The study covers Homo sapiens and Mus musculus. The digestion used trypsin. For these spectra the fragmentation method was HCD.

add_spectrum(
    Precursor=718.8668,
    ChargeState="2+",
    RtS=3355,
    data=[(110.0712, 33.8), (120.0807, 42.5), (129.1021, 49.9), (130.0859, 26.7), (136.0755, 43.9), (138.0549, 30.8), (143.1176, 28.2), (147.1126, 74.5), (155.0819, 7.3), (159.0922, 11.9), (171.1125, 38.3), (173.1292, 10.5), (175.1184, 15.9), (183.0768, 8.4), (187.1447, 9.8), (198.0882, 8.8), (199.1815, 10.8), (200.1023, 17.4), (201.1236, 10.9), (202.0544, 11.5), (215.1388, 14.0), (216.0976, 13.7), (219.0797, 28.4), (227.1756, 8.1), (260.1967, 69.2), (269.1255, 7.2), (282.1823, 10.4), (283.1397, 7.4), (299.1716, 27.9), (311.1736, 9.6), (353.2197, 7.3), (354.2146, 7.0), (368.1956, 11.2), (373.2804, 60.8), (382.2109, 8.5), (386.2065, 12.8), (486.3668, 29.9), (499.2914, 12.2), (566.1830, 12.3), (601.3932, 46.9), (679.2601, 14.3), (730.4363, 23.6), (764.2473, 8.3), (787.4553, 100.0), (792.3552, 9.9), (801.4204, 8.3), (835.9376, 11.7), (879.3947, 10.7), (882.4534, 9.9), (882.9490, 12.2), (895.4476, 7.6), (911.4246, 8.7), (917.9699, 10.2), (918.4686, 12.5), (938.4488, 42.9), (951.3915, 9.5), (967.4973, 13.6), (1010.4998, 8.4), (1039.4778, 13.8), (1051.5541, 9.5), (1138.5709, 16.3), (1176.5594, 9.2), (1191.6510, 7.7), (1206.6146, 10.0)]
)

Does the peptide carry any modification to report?
Yes. To be listed: trioxidation on C6.

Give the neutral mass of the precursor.
It is 1435.719 Da, since (m/z − 1.00728) × 2 gives that value.

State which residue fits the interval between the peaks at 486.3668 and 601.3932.
The spacing of 115.0264 matches aspartate (D), whose residue mass is 115.0269.

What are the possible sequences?
VAQSLC(triox)GEDLIIK
Estimated confidence: fairly high, 90%

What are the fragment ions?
{"y1-H2O": 129.10, "y1-NH3": 130.09, "a2": 143.12, "y1": 147.11, "b2": 171.11, "internal SL-CO": 173.13, "internal QS-H2O": 198.09, "internal LI-CO": 199.18, "internal AQ": 200.10, "internal SL": 201.12, "internal QS": 216.10, "internal LI": 227.18, "y2": 260.20, "b3": 299.17, "b4-H2O": 368.20, "y3": 373.28, "b4": 386.21, "y4": 486.37, "b5": 499.29, "y5": 601.39, "y6": 730.44, "y7": 787.46, "y8": 938.45, "y10": 1138.57}

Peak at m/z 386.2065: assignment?
For m/z 386.2065, the assignment is b4: the first 4 residues (VAQS), charge 1+.

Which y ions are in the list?
y1, y2, y3, y4, y5, y6, y7, y8 and y10.

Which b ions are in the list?
b2, b3, b4 and b5.

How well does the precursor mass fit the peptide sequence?
The mass error is -2.6 ppm, as the calculated m/z is 718.8687.